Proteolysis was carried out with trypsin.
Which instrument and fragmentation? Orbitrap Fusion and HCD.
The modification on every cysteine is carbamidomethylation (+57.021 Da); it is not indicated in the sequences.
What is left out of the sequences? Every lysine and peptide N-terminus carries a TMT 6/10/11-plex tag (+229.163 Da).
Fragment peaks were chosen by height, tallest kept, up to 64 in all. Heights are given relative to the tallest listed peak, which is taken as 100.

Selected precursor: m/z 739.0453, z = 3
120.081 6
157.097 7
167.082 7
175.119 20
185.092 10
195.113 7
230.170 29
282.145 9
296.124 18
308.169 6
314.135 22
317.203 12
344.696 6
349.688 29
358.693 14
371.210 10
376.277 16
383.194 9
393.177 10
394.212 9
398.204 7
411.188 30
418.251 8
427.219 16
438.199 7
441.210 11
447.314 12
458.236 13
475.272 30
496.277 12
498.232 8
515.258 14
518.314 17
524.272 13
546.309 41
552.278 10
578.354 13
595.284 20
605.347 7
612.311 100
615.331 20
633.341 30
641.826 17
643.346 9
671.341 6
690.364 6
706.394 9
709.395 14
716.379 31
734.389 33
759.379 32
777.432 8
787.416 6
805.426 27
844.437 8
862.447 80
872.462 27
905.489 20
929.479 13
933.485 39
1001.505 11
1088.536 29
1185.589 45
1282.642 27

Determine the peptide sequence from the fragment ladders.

Since the precursor at m/z 739.0453 has charge 3+, its neutral mass is 2214.114 Da.

y series | from C-terminus | start H2O + H+ (19.018):
y1 175.119: +156.101 = R
y? 458.236: +283.117 = a mass that would fit P + W
y? 515.258: +57.022 = G
y? 612.311: +97.053 = P
y? 759.379: +147.068 = F
y? 872.462: +113.083 = L/I
y? 1001.505: +129.043 = E
y? 1088.536: +87.031 = S
y? 1185.589: +97.053 = P
y? 1282.642: +97.053 = P
Whole peptide (MH+) minus the last y ion: 932.48 = a gap of unknown composition

For the b series, read from the N-terminus and start from a proton (1.007):
b1 317.203: +316.196 = S with the terminal +229.16
b2 418.251: +101.048 = T
b3 475.272: +57.021 = G
b4 546.309: +71.037 = A
b5 633.341: +87.032 = S
b6 734.389: +101.048 = T
b7 805.426: +71.037 = A
b8 862.447: +57.021 = G
b9 933.485: +71.038 = A

Result: STGASTAGAPPSELFPG{283.117}R, incomplete where a mass is shown. Mass does not tell L from I, so L stands for either.

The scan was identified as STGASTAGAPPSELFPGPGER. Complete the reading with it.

- PGE: calculated 283.117, observed 283.117
The whole peptide comes to 2214.112 Da, against 2214.114 measured.

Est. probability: 99%
Ion assignments: 612.311 [y6] | 862.447 [b8] | 1185.589 [y11] | 546.309 [b4] | 933.485 [b9] | 734.389 [b6] | 759.379 [y7] | 716.379 [b6-H2O] | 633.341 [b5] | 411.188 [internal-PPSE] | 475.272 [b3] | 1088.536 [y10] | 230.170 [cleaved tag] | 805.426 [b7] | 872.462 [y8] | 1282.642 [y12] | 314.135 [internal-PSE] | 595.284 [y6-NH3] | 905.489 [a9] | 615.331 [b5-H2O] | 175.119 [y1] | 296.124 [internal-PSE-H2O] | 641.826 [y12^2] | 518.314 [a4] | 427.219 [internal-PSEL] | 515.258 [y5] | 458.236 [y4] | 524.272 [internal-PPSEL] | 317.203 [b1] | 441.210 [y4-NH3] | 1001.505 [y9] | 185.092 [internal-PS] | 706.394 [a6] | 282.145 [internal-PPS] | 844.437 [b8-H2O] | 498.232 [y5-NH3] | 418.251 [b2] | 777.432 [a7] | 605.347 [a5] | 157.097 [internal-PS-CO] | 438.199 [internal-PGPGE] | 167.082 [internal-PS-H2O] | 195.113 [internal-PP] | 787.416 [b7-H2O] | 120.081 [imm F] | 671.341 [internal-PPSELF]